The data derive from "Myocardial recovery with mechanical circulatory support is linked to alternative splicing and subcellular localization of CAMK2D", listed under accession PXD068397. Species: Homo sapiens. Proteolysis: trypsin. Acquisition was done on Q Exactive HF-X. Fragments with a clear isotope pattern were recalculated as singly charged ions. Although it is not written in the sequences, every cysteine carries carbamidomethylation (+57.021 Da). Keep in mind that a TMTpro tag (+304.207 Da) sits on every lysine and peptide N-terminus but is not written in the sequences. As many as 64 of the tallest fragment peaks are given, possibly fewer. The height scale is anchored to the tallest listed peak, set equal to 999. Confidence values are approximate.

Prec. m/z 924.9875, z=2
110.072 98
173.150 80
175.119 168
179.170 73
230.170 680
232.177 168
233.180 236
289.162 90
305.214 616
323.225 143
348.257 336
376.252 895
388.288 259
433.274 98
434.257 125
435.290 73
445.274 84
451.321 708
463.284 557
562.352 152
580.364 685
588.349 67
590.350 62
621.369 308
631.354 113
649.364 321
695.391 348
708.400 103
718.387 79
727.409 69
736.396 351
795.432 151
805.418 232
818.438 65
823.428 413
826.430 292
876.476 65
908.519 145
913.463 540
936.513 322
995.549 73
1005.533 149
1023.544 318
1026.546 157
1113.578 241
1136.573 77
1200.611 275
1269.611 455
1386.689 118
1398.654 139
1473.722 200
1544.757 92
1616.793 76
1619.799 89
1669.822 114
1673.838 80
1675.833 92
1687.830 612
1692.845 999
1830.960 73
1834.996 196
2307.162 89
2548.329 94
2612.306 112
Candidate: ASWSSLSMDEK - near certain
Mods: only the fixed ones | Chemical formula: C68[13C]14H131N15[15N]4O26S | Precursor error: +1.1 ppm | Explained intensity: 66% | Neutral mass: 1847.960 Da | Order not fixed by the main ion series: none
Peak identities:
tag ion 305.214
a1 348.257
b1 376.252
a2 435.290
b2-H2O 445.274
y1 451.321
b2 463.284
y2-H2O 562.352
y2 580.364
a3 621.369
b3-H2O 631.354
b3 649.364
y3 695.391
a4 708.400
b4-H2O 718.387
b4 736.396
a5 795.432
b5-H2O 805.418
b5 823.428
y4 826.430
a6 908.519
y5 913.463
b6 936.513
a7 995.549
b7-H2O 1005.533
b7 1023.544
y6 1026.546
y7 1113.578
b8-H2O 1136.573
y8 1200.611
b9 1269.611
y9 1386.689
b10 1398.654
y10 1473.722